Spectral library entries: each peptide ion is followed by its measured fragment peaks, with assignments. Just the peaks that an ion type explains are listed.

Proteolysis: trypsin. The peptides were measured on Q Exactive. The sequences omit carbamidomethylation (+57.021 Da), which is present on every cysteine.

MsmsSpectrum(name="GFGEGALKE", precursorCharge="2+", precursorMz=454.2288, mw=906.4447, productMz=[120.081, 130.050, 148.060, 159.076, 177.102, 187.071, 205.096, 242.185, 244.092, 259.128, 262.117, 276.154, 315.129, 389.236, 517.296, 703.358], abundance=[1.00, 0.02, 0.05, 0.06, 0.81, 0.08, 0.16, 0.10, 0.09, 0.04, 0.05, 0.20, 0.08, 0.05, 0.03, 0.11], annotation=["imm(F)", "y1-H2O", "y1", "internal GE-CO", "a2", "internal GE", "b2", "internal LK", "internal GEG", "y2-NH3", "b3", "y2", "internal GEGA", "y3", "y5", "y7"])
Certainty: 0.99

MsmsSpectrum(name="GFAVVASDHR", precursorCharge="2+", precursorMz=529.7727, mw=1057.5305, productMz=[110.072, 120.080, 175.119, 177.102, 205.097, 276.133, 312.179, 585.274, 684.339], abundance=[0.43, 0.49, 0.25, 0.71, 0.62, 0.74, 1.00, 0.43, 0.40], annotation=["imm(H)", "imm(F)", "y1", "a2", "b2", "b3", "y2", "y5", "y6"])
Certainty: 0.99